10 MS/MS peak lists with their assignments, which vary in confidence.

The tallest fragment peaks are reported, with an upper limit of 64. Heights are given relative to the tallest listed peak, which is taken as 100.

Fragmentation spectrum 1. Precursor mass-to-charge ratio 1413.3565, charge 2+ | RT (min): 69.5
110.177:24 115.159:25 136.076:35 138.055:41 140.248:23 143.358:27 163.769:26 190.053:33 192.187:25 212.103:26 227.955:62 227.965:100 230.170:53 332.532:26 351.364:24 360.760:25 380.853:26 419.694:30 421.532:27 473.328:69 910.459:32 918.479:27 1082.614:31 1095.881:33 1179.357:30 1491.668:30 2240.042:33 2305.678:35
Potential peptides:
  [+229.1629]-LSPEQARAVALEQMAGLK[+229.1629]PK[+229.1629] at M+1 0.60
  other 0.40
Ion assignments: intact tag = 230.170 | y2 = 473.328 | b8 = 1082.614

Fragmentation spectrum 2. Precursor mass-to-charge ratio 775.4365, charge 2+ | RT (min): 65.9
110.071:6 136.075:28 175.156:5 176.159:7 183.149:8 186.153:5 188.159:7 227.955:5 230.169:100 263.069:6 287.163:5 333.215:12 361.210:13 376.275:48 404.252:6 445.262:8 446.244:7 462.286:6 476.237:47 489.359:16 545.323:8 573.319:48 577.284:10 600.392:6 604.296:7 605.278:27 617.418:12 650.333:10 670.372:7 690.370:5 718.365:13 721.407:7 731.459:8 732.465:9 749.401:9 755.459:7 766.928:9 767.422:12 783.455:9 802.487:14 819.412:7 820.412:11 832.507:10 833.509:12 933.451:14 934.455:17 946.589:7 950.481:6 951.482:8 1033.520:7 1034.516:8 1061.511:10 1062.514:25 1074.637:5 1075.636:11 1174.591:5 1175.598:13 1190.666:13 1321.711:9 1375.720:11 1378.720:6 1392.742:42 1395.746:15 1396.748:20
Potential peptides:
  [+229.1629]-MDQ[+0.9840]LTNQLK[+229.1629] 0.98
Modified residues: a TMT 6/10/11-plex tag on the N-terminus, deamidation on Q3 and a TMT 6/10/11-plex tag on K9; Chemical formula: C61[13C]8H118N14[15N]2O21S; Theoretical neutral mass: 1548.8587 Da; Stretches of unproven order: none
Ion assignments: intact tag = 230.169 | a1 = 333.215 | b1 = 361.210 | y1 = 376.275 | b2 = 476.237 | y2 = 489.359 | a3 = 577.284 | y3-NH3 = 600.392 | b3 = 605.278 | y3 = 617.418 | a4 = 690.370 | b4 = 718.365 | y4 = 731.459 | precursor-NH3^2+ = 766.928 | b5 = 819.412 | y5 = 832.507 | b6 = 933.451 | a7 = 1033.520 | a7 M+1 = 1034.516 | b7 = 1061.511 | y7 = 1074.637 | b8 = 1174.591

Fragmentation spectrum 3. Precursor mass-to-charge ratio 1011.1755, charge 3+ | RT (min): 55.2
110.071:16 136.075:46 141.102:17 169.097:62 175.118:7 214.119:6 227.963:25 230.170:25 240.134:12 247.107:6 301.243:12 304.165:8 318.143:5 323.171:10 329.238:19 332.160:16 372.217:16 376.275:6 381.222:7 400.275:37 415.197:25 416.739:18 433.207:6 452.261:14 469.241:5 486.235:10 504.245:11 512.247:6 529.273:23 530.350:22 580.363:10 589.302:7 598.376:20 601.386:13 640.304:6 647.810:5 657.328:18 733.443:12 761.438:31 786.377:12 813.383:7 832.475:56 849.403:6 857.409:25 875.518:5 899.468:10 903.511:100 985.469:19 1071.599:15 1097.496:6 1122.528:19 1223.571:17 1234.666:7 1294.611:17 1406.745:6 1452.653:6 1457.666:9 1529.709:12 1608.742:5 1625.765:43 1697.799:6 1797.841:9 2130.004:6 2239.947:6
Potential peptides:
  [+229.1629]-VAPTYAAPAYTAPAYATHQAEQPQER 0.99
Modified residues: a TMT 6/10/11-plex tag on the N-terminus; Chemical formula: C133[13C]4H204N35[15N]O42; Theoretical neutral mass: 3030.5038 Da; Stretches of unproven order: P3-T4, P8-A9, T11-A12, P13-A14, P23-E25
Ion assignments: imm H = 110.071 | imm Y = 136.075 | int AP-CO = 141.102 | int AP = 169.097 | y1 = 175.118 | intact tag = 230.170 | int AAP = 240.134 | a1 = 301.243 | b1 = 329.238 | int PAY = 332.160 | b2 = 400.275 | y3-NH3 = 415.197 | int APTY = 433.207 | int PTYAA = 504.245 | y4-NH3 = 512.247 | y4 = 529.273 | b4-H2O = 580.363 | b4 = 598.376 | y5-NH3 = 640.304 | y11^2+ = 647.810 | y5 = 657.328 | a5 = 733.443 | b5 = 761.438 | y6 = 786.377 | y14^2+ = 813.383 | b6 = 832.475 | y7 = 857.409 | a7 = 875.518 | b7 = 903.511 | y8 = 985.469 | b9 = 1071.599 | y9 = 1122.528 | y10 = 1223.571 | b10 = 1234.666 | y11 = 1294.611 | b12 = 1406.745 | y12 = 1457.666 | y14-NH3 = 1608.742 | y14 = 1625.765 | y16 = 1797.841

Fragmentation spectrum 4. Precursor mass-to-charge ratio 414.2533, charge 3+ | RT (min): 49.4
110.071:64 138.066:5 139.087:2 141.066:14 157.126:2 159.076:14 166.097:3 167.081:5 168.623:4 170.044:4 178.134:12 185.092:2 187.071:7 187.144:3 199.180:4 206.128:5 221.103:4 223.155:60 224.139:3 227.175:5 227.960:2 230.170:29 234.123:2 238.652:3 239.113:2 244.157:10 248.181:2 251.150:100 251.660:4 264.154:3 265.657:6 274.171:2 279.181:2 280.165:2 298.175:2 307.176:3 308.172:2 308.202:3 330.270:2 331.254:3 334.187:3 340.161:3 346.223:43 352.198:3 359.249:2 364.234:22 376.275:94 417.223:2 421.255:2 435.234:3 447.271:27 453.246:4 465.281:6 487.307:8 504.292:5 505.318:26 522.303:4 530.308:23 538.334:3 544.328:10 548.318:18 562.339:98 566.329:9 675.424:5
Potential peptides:
  HLLTTLGEK[+229.1629] 0.99
Modified residues: a TMT 6/10/11-plex tag on K9; Chemical formula: C53[13C]4H98N13[15N]O16; Theoretical neutral mass: 1239.7390 Da; Stretches of unproven order: H1-L2
Ion assignments: imm H = 110.071 | int GE-CO = 159.076 | int GE = 187.071 | int LL-CO = 199.180 | a2 = 223.155 | b4-H2O^2+ = 224.139 | int LL = 227.175 | intact tag = 230.170 | y2-H2O^2+ = 244.157 | b2 = 251.150 | b3-H2O = 346.223 | y1-NH3 = 359.249 | b3 = 364.234 | y1 = 376.275 | b4-H2O = 447.271 | b4 = 465.281 | y2-H2O = 487.307 | y2 = 505.318 | a5 = 538.334 | y3-H2O = 544.328 | b5-H2O = 548.318 | y3 = 562.339 | b5 = 566.329 | y4 = 675.424

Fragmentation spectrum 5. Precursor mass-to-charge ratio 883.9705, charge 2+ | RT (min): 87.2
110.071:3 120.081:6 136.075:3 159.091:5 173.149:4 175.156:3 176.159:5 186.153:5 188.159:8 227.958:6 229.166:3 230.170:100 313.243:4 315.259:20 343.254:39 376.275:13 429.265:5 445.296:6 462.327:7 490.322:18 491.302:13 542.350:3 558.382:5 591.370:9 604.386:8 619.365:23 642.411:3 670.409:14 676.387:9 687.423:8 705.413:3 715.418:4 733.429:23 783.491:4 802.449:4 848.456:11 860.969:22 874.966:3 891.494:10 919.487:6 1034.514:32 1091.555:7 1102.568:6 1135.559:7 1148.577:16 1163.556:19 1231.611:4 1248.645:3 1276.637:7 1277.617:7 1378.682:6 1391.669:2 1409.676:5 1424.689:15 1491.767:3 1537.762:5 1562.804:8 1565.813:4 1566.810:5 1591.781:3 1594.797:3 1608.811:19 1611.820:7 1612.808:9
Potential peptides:
  [+229.1629]-LFEGGWDEIS[+27.9949]K[+229.1629] 0.90
Modified residues: a TMT 6/10/11-plex tag on the N-terminus, formylation on S10 and a TMT 6/10/11-plex tag on K11; Chemical formula: C76[13C]8H125N15[15N]2O24; Theoretical neutral mass: 1765.9292 Da; Stretches of unproven order: G5-W6
Ion assignments: imm F = 120.081 | imm W = 159.091 | intact tag = 230.170 | a1 = 315.259 | b1 = 343.254 | y1 = 376.275 | a2 = 462.327 | b2 = 490.322 | y2 = 491.302 | a3 = 591.370 | y3 = 604.386 | b3 = 619.365 | b4 = 676.387 | y4-H2O = 715.418 | y4 = 733.429 | y5 = 848.456 | precursor-H2O^2+ = 874.966 | a6 = 891.494 | b6 = 919.487 | b7 = 1034.514 | y7 = 1091.555 | a8 = 1135.559 | y8 = 1148.577 | b8 = 1163.556 | a9 = 1248.645 | b9 = 1276.637 | y9 = 1277.617 | b10 = 1391.669 | y10 = 1424.689

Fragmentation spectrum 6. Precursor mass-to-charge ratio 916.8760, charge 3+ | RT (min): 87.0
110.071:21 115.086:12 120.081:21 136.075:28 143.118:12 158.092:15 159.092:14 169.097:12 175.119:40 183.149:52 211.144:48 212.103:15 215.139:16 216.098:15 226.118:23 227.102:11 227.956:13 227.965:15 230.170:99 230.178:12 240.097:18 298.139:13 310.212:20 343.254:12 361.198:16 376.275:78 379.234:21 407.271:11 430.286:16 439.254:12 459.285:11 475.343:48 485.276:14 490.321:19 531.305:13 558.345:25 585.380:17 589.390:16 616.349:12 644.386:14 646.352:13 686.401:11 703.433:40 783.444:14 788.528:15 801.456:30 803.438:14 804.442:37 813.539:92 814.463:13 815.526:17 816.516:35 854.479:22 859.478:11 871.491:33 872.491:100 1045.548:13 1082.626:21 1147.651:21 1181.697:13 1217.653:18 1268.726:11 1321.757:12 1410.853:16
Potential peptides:
  [+229.1629]-ILQ[+0.9840]ESAPIVSAPLVESAPQIVK[+229.1629] 0.85
  other 0.15
Modified residues: a TMT 6/10/11-plex tag on the N-terminus, deamidation on Q3 and a TMT 6/10/11-plex tag on K22; Chemical formula: C120[13C]8H216N26[15N]2O37; Theoretical neutral mass: 2747.6090 Da; Stretches of unproven order: L2-Q3, E4-S5, P7-I8, A11-A17, P18-I20
Ion assignments: intact tag = 230.170 | int PIV = 310.212 | b1 = 343.254 | y1 = 376.275 | y5^2+ = 407.271 | int PLVE = 439.254 | y2 = 475.343 | b3 = 585.380 | b5-H2O = 783.444 | b5 = 801.456 | y5 = 813.539 | b6-H2O = 854.479 | b6 = 872.491 | b8 = 1082.626 | b9 = 1181.697 | b10 = 1268.726 | b11-H2O = 1321.757

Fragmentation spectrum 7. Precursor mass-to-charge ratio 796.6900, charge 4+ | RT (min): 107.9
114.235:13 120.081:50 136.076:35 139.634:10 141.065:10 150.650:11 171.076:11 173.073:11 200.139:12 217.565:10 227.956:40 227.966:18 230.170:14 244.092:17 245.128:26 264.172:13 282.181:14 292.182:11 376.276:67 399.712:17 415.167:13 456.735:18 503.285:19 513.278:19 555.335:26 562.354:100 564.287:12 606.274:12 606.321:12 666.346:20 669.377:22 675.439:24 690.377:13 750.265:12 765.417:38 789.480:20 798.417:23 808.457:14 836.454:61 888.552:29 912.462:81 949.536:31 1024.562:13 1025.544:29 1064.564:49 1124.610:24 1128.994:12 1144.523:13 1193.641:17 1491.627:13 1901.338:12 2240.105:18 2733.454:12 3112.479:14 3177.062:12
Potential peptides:
  [+229.1629]-DPLNENIVSLLQGSQDPFVVNIWK[+229.1629] 0.90
Modified residues: a TMT 6/10/11-plex tag on the N-terminus and a TMT 6/10/11-plex tag on K24; Chemical formula: C140[13C]8H233N33[15N]2O42; Theoretical neutral mass: 3182.7381 Da; Stretches of unproven order: D1-L3, S9-V19
Ion assignments: imm F = 120.081 | intact tag = 230.170 | int NE = 244.092 | int PF = 245.128 | y1 = 376.276 | int VNIW = 513.278 | b3 = 555.335 | y2 = 562.354 | b4 = 669.377 | y3 = 675.439 | y4 = 789.480 | b5 = 798.417 | y5 = 888.552 | b6 = 912.462 | b7 = 1025.544 | b8 = 1124.610 | b9-H2O = 1193.641

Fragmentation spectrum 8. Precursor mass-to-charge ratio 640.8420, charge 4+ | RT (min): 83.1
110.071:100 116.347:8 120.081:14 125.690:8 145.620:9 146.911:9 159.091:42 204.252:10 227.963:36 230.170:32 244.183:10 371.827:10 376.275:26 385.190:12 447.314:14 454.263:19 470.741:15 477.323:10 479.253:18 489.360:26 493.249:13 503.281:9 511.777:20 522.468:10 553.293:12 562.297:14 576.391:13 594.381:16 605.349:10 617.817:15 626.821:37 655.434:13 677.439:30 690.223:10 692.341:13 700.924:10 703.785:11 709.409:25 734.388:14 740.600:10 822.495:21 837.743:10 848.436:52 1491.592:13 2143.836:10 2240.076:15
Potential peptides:
  [+229.1629]-LLQAHDDTEMSQWVTSLK[+229.1629] 0.99
Modified residues: a TMT 6/10/11-plex tag on the N-terminus and a TMT 6/10/11-plex tag on K18; Chemical formula: C107[13C]8H184N26[15N]2O35S; Theoretical neutral mass: 2559.3409 Da; Stretches of unproven order: L1-A4, H5-D6, S11-V14
Ion assignments: imm H = 110.071 | imm W = 159.091 | intact tag = 230.170 | y1 = 376.275 | b6^2+ = 454.263 | y2 = 489.360 | b7^2+ = 511.777 | b8-H2O^2+ = 553.293 | b8^2+ = 562.297 | y3 = 576.391 | b9-H2O^2+ = 617.817 | b9^2+ = 626.821 | b4 = 655.434 | y4 = 677.439 | b10^2+ = 692.341

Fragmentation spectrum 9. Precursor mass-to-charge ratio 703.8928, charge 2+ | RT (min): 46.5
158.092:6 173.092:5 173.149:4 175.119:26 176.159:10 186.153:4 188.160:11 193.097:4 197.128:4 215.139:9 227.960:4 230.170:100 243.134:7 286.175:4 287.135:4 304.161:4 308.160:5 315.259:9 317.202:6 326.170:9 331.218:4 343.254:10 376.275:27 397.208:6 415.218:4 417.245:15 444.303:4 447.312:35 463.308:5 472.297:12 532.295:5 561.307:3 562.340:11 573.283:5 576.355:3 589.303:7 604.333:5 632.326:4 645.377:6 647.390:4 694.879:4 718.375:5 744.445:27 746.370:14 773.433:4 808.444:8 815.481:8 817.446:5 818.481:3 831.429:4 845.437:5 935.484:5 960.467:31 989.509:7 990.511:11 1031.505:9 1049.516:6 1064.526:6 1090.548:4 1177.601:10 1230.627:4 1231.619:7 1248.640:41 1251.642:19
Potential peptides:
  [+229.1629]-LEC[+57.0215]NVDAK[+229.1629] 0.99
Modified residues: a TMT 6/10/11-plex tag on the N-terminus, carbamidomethylation on C3 and a TMT 6/10/11-plex tag on K8; Chemical formula: C54[13C]8H105N13[15N]2O19S; Theoretical neutral mass: 1405.7641 Da; Stretches of unproven order: none
Ion assignments: intact tag = 230.170 | a1 = 315.259 | b1 = 343.254 | y1 = 376.275 | a2 = 444.303 | y2 = 447.312 | b2 = 472.297 | y3 = 562.340 | a3 = 604.333 | b3 = 632.326 | precursor-H2O^2+ = 694.879 | a4 = 718.375 | b4 = 746.370 | a5 = 817.446 | b5 = 845.437 | y6 = 935.484 | b6 = 960.467 | b7 = 1031.505 | y7 = 1064.526

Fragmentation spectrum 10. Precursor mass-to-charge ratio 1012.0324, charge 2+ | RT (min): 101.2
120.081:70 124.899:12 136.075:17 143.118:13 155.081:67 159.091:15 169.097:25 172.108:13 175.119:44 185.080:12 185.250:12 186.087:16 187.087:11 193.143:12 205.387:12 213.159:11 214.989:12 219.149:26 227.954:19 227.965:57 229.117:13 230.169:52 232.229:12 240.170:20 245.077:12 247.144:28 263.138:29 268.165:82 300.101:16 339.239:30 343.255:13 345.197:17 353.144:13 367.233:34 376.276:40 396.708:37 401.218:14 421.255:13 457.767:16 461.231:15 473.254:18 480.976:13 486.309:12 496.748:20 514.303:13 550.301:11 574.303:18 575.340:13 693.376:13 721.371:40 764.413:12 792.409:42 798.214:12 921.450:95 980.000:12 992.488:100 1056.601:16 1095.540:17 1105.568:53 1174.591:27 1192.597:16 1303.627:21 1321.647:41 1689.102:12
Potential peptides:
  [+229.1629]-DQTFAEALSEPGLVFVA 0.99
Modified residues: a TMT 6/10/11-plex tag on the N-terminus; Chemical formula: C90[13C]4H144N19[15N]O29; Theoretical neutral mass: 2022.0513 Da; Stretches of unproven order: P11-A17
Ion assignments: imm F = 120.081 | intact tag = 230.169 | int PGL = 268.165 | b1 = 345.197 | int PGLV = 367.233 | b2 = 473.254 | int PGLVF = 514.303 | b3 = 574.303 | a4 = 693.376 | b4 = 721.371 | a5 = 764.413 | b5 = 792.409 | b6 = 921.450 | b7 = 992.488 | b8 = 1105.568 | b9-H2O = 1174.591 | b9 = 1192.597 | b10-H2O = 1303.627 | b10 = 1321.647

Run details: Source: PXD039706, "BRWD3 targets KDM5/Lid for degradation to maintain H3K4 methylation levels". Taxonomy: Drosophila melanogaster. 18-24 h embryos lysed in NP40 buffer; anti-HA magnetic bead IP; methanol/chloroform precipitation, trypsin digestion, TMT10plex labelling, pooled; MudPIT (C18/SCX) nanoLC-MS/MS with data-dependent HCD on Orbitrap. Recorded for this sample: material: embryos; time: 18-24 h after egg laying; extract: anti-HA immunoprecipitation; mixed conditions: BRWD3-HA IP and Oregon-R control IP, 3 replicates each. The peptides result from digestion with trypsin. Instrument used: Orbitrap Fusion. Fragmentation used: HCD.